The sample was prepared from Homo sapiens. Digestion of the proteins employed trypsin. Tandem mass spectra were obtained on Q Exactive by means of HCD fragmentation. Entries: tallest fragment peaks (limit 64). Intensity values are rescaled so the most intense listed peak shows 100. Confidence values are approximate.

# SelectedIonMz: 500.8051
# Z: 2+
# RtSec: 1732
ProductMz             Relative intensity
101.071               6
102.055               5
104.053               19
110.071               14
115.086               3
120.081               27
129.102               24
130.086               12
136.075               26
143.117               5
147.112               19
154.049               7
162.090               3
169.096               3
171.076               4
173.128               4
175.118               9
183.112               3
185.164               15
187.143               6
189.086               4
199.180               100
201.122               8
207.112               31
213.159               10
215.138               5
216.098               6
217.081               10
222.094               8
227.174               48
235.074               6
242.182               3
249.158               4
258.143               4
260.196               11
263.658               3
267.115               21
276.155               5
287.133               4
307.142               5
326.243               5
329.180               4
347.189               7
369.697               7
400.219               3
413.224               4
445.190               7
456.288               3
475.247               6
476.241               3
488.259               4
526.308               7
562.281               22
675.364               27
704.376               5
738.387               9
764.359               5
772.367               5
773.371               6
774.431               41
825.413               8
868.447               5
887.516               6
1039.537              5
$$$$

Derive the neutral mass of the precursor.
Mass (neutral) 999.596 Da, computed as (m/z − 1.00728) × 2.

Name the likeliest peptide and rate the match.
LLVLSQAEK
Chance of being right: 99%

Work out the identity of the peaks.
  199.180 a2
  227.174 b2
  774.431 y7
  675.364 y6
  129.102 y1-H2O
  562.281 y5
  147.112 y1
  185.164 internal LV-CO
  130.086 y1-NH3
  213.159 internal LV
  201.122 internal LS
  347.189 y3
  475.247 y4
  887.516 y8
  216.098 internal SQ
  101.071 imm Q
  326.243 b3
  276.155 y2
  102.055 imm E
  287.133 internal SQA
  173.128 internal LS-CO
  329.180 y3-H2O
  258.143 y2-H2O
  183.112 internal LS-H2O
  400.219 internal LSQA

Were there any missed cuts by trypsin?
None.

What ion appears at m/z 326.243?
m/z 326.243 represents b3, namely the first 3 residues (LLV), charge 1+.

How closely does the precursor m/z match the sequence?
Against the calculated m/z of 500.8055, the error is -0.8 ppm.